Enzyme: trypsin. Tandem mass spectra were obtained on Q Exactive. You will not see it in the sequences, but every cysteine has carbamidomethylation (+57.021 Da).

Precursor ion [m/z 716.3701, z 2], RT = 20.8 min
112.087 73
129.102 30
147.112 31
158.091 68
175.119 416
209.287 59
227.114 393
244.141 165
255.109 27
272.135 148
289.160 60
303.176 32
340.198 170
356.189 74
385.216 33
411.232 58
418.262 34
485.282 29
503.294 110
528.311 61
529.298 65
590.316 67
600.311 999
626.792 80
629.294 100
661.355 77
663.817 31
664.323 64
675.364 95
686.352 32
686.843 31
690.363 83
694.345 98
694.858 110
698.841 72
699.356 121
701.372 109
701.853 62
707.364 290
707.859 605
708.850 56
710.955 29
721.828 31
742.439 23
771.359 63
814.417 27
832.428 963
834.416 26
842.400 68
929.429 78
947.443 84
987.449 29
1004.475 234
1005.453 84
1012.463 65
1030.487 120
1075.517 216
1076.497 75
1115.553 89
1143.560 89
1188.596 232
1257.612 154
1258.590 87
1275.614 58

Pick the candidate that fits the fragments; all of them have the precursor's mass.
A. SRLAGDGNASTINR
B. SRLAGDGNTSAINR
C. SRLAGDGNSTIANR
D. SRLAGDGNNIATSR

Best fit: A

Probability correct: 99%
Ion assignments: {"b6": 600.311, "y8": 832.428, "parent-NH3^2+": 707.859, "y1": 175.119, "b2-NH3": 227.114, "parent-H2O^2+": 707.364, "y10": 1004.475, "y12": 1188.596, "y11": 1075.517, "b3-NH3": 340.198, "b2": 244.141, "b13": 1257.612, "y2-NH3": 272.135, "b11": 1030.487, "y4": 503.294, "b12": 1143.560, "y9": 947.443, "b10": 929.429, "y6": 661.355, "imm(R-NH3)": 112.087, "y1-NH3": 158.091, "b9": 842.400, "y5": 590.316, "b11-H2O": 1012.463, "y2": 289.160, "b4-NH3": 411.232, "y3-NH3": 385.216, "y10-NH3": 987.449, "b5": 485.282, "y8-H2O": 814.417}